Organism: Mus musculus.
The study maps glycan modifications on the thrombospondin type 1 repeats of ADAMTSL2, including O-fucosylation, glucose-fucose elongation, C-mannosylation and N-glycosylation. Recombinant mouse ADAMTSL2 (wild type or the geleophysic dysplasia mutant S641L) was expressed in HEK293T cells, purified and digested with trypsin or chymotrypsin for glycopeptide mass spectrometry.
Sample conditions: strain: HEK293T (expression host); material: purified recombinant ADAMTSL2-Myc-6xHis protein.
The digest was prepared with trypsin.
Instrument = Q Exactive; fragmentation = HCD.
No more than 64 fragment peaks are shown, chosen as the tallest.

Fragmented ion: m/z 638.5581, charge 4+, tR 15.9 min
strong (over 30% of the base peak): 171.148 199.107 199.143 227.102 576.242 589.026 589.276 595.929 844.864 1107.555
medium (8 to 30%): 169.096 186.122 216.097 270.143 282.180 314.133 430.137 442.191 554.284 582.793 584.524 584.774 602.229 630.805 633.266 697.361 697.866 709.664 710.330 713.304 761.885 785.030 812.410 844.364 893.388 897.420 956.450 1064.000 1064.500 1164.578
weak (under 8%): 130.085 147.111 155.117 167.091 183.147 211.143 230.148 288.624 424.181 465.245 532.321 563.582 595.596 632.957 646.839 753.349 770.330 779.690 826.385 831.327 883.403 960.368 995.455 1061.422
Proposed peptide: VVPESQC(cam)QTETK(cam)PLAIHPC(cam)GDK [0.70] or other [0.30]
Neutral mass: 2550.203 Da
What each peak is:
130.085,y(1)-NH3
147.111,y(1)
171.148,a(2)
199.143,b(2)
282.180,internal PLA
288.624,y(5)++
314.133,internal PES
430.137,internal PC(cam)GD
442.191,internal PESQ
465.245,y(12)+++
532.321,internal PLAIH
554.284,y(10)++
576.242,y(5)
589.026,y(20)++++
589.276,y(20)++++ 13C
646.839,y(11)++
697.361,y(12)++
697.866,y(12)++ 13C
709.664,y(18)+++
713.304,y(6)
761.885,y(13)++
785.030,y(20)+++
812.410,y(14)++
826.385,y(7)
897.420,y(8)
956.450,y(16)++
1064.000,y(18)++
1064.500,y(18)++ 13C
1107.555,y(10)